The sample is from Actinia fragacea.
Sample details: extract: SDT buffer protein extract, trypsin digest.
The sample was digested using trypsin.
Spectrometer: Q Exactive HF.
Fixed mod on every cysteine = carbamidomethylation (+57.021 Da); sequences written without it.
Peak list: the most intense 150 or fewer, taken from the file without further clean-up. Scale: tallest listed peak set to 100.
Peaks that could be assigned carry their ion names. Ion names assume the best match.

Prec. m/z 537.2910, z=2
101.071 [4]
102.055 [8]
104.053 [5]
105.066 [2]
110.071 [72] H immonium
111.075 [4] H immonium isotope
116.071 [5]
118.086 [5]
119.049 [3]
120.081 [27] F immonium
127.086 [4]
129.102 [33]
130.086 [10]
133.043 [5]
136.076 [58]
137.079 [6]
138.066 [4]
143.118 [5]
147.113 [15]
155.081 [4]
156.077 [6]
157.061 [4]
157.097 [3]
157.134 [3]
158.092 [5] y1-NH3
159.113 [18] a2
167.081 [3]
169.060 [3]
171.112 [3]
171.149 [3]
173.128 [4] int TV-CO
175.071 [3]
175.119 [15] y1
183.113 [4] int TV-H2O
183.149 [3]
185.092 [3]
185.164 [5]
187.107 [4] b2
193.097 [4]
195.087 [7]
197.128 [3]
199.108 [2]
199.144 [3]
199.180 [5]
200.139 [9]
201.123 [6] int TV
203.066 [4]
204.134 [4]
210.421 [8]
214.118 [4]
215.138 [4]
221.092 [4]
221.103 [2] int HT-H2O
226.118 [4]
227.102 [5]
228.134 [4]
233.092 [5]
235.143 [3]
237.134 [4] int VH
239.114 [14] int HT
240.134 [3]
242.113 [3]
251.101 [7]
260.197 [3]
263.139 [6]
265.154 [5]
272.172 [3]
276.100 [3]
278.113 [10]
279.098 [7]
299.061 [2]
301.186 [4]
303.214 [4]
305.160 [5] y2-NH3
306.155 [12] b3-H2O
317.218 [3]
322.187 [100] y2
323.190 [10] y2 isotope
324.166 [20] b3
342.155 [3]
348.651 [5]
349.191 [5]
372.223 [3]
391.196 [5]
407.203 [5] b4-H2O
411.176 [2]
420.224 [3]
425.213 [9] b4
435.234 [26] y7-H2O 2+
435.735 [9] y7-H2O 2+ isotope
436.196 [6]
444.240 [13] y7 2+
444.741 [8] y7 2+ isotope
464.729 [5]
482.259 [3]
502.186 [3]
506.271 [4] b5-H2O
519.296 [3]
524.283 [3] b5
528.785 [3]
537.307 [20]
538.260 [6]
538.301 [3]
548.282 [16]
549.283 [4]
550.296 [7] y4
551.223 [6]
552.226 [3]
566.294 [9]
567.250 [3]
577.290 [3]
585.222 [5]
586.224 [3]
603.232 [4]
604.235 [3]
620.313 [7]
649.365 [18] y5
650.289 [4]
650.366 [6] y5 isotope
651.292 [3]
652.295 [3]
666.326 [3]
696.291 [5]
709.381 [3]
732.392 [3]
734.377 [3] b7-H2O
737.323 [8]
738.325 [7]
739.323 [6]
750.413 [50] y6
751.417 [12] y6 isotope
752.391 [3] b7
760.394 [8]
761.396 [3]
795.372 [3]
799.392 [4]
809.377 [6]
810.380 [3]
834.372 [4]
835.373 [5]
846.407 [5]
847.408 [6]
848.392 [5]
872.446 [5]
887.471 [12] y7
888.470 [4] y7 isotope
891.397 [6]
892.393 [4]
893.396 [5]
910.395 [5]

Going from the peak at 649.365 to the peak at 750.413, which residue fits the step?
The gap is 101.048, which matches threonine (T), residue mass 101.048.

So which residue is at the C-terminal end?
The residue is arginine (R).

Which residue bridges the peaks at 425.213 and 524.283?
The match is valine (V): gap 99.070, residue mass 99.068.

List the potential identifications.
  SVHTVIDFR (99%)

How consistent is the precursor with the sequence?
Expected m/z 537.2905; deviation +0.8 ppm.